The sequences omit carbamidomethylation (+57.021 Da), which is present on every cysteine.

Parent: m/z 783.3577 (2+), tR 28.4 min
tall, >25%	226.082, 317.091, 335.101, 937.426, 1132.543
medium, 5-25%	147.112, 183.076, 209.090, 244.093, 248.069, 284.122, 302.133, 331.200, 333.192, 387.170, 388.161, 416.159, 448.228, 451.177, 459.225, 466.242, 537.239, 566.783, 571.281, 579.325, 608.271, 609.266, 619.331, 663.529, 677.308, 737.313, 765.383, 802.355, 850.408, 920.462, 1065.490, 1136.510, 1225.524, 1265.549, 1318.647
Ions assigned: 147.112 (y1) | 331.200 (y3) | 619.331 (y5) | 1132.543 (y10) | 566.783 (y10(2+)) | 1318.647 (y12) | 248.069 (b2) | 335.101 (b3) | 317.091 (b3-H2O) | 416.159 (b4-H2O) | 609.266 (b11-H2O(2+)) | 284.122 (internal PEG)
Best match: SCSVPEGMVCKPSK 90%
PTMs: only the fixed ones
Molecular formula: C63H108N18O22S3
Precursor error: -2.5 ppm
Intensity explained: 43%
Bonds covered: 6 of 13
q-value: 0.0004
Taxon: Homo sapiens
Precursor neutral mass: 1564.701 Da
Residues whose order the peaks leave open: S1-C2, P5-V9, C10-K11, P12-S13

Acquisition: The specimen is from Homo sapiens. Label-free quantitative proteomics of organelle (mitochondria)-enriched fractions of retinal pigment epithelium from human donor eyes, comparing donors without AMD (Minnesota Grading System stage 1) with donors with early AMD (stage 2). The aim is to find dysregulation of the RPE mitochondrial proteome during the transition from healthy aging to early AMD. Recorded for this sample: material: retinal pigment epithelium, organelle-enriched fraction; clinical group: early AMD (Minnesota Grading System stage 2). Digestion protease: trypsin. Spectra were acquired on Orbitrap Fusion Lumos.